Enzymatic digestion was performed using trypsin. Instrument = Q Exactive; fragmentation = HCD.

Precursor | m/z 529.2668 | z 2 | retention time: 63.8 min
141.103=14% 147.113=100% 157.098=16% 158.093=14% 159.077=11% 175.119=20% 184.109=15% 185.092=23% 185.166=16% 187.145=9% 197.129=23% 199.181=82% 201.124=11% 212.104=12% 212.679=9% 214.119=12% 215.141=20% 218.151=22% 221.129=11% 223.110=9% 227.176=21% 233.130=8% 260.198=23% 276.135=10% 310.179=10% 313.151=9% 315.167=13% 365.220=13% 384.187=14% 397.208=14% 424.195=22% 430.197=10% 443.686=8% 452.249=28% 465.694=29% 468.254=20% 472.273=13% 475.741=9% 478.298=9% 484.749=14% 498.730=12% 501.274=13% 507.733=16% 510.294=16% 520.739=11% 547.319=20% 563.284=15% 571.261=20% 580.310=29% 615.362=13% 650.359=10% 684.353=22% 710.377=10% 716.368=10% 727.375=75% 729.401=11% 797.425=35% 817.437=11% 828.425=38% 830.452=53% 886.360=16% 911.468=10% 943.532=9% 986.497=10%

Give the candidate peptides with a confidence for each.
1. AGTTFQSFAK (90%)

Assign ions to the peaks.
- 147.113: y1
- 201.124: y2-NH3
- 212.104: b3-H2O
- 218.151: y2
- 313.151: b4-H2O
- 365.220: y3
- 452.249: y4
- 484.749: y9-H2O²⁺
- 563.284: y5-NH3
- 580.310: y5
- 727.375: y6
- 828.425: y7
- 911.468: y8-H2O
- 986.497: y9
Probable second peptide in the scan: LLTNHAFIK (2+), giving b2 227.176, y2 260.198, y5 615.362, b6 650.359, y6 729.401, y7 830.452, y8 943.532